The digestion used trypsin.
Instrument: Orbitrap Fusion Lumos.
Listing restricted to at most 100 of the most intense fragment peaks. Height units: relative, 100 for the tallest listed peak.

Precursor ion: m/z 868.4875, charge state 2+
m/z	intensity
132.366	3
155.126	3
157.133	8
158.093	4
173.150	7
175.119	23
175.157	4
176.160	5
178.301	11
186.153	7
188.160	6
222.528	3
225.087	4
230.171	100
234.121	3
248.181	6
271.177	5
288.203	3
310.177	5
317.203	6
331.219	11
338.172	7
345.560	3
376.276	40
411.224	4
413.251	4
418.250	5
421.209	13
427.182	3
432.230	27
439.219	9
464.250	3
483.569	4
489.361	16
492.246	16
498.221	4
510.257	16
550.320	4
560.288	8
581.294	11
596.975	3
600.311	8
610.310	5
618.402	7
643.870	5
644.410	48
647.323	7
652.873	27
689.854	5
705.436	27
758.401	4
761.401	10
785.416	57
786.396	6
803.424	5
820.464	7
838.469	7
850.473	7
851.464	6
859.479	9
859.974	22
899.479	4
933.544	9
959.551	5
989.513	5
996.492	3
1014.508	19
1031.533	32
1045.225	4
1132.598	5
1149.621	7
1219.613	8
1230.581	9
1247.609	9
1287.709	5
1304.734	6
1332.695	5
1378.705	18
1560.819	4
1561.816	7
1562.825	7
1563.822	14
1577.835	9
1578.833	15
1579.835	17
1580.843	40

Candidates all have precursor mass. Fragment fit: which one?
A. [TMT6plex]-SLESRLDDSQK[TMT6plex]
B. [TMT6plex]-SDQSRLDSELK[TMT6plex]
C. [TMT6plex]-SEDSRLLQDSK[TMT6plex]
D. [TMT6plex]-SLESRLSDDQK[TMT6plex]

Final answer: B, [TMT6plex]-SDQSRLDSELK[TMT6plex].

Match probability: 99%
Ions assigned: [(376.276, "y1"), (489.361, "y2"), (618.402, "y3"), (705.436, "y4"), (820.464, "y5"), (933.544, "y6"), (1304.734, "y9"), (652.873, "y9++"), (317.203, "b1"), (432.230, "b2"), (560.288, "b3"), (647.323, "b4"), (803.424, "b5"), (1031.533, "b7"), (1247.609, "b9"), (1287.709, "y9-NH3"), (643.870, "y9-H2O++"), (785.416, "b5-H2O"), (786.396, "b5-NH3"), (899.479, "b6-NH3"), (1014.508, "b7-NH3"), (1230.581, "b9-NH3"), (1219.613, "a9"), (859.479, "prec-H2O++"), (859.974, "prec-NH3++"), (230.171, "whole tag")]